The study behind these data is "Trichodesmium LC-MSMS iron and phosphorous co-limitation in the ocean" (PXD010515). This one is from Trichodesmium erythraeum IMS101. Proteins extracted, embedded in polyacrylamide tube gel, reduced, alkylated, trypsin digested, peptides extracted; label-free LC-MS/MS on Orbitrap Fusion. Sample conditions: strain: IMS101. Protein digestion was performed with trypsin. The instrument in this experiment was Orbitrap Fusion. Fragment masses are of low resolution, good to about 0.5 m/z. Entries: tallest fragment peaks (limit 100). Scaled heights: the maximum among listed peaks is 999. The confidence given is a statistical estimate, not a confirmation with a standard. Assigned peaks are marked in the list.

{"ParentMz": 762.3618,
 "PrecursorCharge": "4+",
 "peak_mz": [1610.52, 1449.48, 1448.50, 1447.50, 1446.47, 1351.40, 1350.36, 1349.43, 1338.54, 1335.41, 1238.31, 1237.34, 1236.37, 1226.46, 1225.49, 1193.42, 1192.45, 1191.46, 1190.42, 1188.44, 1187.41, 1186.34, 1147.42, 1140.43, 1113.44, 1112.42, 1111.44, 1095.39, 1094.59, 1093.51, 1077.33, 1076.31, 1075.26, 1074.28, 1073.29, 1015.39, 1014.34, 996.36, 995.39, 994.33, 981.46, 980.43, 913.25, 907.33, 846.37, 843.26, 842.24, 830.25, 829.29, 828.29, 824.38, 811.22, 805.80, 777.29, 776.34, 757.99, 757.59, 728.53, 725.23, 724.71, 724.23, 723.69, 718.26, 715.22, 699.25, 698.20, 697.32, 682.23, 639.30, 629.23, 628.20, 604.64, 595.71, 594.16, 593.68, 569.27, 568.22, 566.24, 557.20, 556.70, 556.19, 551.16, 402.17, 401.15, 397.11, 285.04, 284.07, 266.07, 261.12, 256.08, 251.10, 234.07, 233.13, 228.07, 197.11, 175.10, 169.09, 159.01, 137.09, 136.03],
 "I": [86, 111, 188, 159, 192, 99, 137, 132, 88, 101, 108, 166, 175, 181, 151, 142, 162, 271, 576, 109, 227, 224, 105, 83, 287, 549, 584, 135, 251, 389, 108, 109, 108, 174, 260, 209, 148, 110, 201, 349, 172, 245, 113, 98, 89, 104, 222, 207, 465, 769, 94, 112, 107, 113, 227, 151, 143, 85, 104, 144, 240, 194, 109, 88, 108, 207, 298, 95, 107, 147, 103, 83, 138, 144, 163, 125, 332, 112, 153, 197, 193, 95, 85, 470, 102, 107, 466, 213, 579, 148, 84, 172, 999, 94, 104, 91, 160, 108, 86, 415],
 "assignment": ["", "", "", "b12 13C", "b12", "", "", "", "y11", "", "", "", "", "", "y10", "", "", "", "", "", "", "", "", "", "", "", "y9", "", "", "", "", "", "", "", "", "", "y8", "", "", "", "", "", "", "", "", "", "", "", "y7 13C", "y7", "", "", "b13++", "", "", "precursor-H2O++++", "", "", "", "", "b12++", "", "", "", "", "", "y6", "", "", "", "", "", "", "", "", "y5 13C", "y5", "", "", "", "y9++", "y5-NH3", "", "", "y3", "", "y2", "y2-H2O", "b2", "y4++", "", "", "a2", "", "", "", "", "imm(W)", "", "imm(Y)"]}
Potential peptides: {"FLLC[Carbamidomethyl]APDHYDVDYVINPWMEGNIHK": "very high"}
PTMs: carbamidomethylation on C4
Calculated monoisotopic mass: 3045.4153 Da
Source protein: ornithine cyclodeaminase (Tery_4659, Q10VU6)
Species: Trichodesmium erythraeum
Observed mass: 3045.418 Da
Stretches of unproven order: F1-L2, L3-D12, H24-K25